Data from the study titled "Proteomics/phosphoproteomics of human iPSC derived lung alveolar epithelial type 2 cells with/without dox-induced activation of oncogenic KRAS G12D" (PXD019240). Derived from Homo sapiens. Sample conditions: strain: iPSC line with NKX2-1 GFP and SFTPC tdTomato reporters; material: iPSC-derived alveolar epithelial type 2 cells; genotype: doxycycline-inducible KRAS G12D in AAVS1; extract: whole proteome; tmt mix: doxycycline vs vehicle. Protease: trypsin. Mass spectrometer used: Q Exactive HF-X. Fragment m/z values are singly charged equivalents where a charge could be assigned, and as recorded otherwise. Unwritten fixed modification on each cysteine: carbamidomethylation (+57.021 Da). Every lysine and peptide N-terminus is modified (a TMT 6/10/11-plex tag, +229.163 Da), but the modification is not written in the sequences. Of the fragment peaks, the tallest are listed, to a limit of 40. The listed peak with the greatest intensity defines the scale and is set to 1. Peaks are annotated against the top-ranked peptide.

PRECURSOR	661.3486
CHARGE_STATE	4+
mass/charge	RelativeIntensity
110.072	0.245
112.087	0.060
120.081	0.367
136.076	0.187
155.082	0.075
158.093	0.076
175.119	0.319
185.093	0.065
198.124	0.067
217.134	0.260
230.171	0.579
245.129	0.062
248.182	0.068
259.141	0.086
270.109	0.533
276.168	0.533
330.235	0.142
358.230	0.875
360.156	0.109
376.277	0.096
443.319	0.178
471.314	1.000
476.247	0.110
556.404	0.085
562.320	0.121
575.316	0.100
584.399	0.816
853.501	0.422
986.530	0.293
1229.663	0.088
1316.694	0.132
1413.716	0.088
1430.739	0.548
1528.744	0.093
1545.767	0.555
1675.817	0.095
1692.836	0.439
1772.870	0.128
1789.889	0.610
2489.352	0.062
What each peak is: 471.314: b(2); 358.230: b(1); 584.399: b(3); 1789.889: y(16); 230.171: whole tag; 1545.767: y(14); 1430.739: y(13); 270.109: internal-PGD; 276.168: y(2); 1692.836: y(15); 853.501: b(6); 120.081: F immonium; 175.119: y(1); 986.530: y(9); 217.134: internal-PF-CO; 443.319: a(2); 330.235: a(1); 1316.694: y(12); 1772.870: y(16)-NH3; 476.247: y(4); 360.156: internal-DPF; 575.316: y(5); 1675.817: y(15)-NH3; 1528.744: y(14)-NH3; 1413.716: b(11); 1229.663: y(11); 259.141: y(2)-NH3; 556.404: a(3); 158.093: y(1)-NH3; 155.082: internal-PG; 185.093: internal-PS; 245.129: internal-PF; 112.087: R-NH3 immonium
What it could be:
- QILPGDPFDNSSRPSQVVAETR (0.99)
PTMs: only the fixed ones
Molecular formula: C111[13C]4H185N32[15N]O38
Calculated mass: 2641.3663 Da
Mass error: -0.4 ppm
Protein's organism: Homo sapiens
Precursor neutral mass: 2641.365 Da
Order taken from the database: P4-D6, S12-R13, P14-V17, A19-E20